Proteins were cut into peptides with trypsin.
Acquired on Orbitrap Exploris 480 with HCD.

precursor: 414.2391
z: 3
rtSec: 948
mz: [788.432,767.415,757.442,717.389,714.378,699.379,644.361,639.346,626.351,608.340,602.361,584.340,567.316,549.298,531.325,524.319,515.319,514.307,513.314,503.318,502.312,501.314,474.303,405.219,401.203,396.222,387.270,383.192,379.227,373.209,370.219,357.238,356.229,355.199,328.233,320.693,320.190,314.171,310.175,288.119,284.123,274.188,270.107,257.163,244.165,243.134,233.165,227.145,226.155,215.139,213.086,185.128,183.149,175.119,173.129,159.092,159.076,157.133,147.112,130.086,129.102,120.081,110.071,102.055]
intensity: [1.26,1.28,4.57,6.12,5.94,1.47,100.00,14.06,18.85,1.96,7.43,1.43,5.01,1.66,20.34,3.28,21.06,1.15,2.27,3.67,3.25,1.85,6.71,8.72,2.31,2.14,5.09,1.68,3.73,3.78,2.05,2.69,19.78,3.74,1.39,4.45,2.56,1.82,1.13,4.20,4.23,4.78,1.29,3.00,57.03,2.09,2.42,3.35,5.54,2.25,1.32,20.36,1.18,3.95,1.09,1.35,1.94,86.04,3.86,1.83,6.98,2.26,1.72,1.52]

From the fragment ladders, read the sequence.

Neutral precursor mass: 1239.695 Da, from m/z 414.2391 at charge 3+.

The y ions, taken from the C-terminus, build up from water plus a proton (19.018):
y1 175.119: +156.101 = R
y2 274.188: +99.069 = V
y3 387.270: +113.082 = L/I
y4 474.303: +87.033 = S
y5 531.325: +57.022 = G
y6 602.361: +71.036 = A
y7 717.389: +115.028 = D
y8 788.432: +71.043 = A
Delta (MH+ - last y): 452.27 = an unread stretch

b series, N-terminal end first, starting from the mass of a proton (1.007):
b 257.163: +256.156 = a gap, perhaps K + Q
b 356.229: +99.066 = V
b 524.319: +168.090 = a gap, perhaps A + P
b 639.346: +115.027 = D

Between the cleavages of b 356.229 and y 788.432, by the precursor mass: 97.05 = P

Reading, N- to C-terminus: [gap 256.156]VPADAGSLVR (unresolved stretches are given as masses). I and L are not distinguished.

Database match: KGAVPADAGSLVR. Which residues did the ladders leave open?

256.156: KGA, 256.154 by calculation
Total: 1239.694 Da calculated, 1239.695 Da from the precursor.

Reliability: almost certain
Interpreted peaks:
- y1, 175.119
- y2, 274.188
- y3, 387.270
- y4, 474.303
- y5, 531.325
- y6, 602.361
- y7, 717.389
- y8, 788.432
- b3, 257.163
- b4, 356.229
- b5++, 227.145
- b6, 524.319
- b7, 639.346
- y5-H2O, 513.314
- y7-H2O, 699.379
- b3-H2O++, 120.081
- a4, 328.233
- int. PAD, 284.123
- int. VPAD, 383.192
Another precursor seems to contribute: AIETGLPK [z=2] - y1 147.112, b2 185.128, y2 244.165, b3 314.171, y5 515.319, y6 644.361, y7 757.442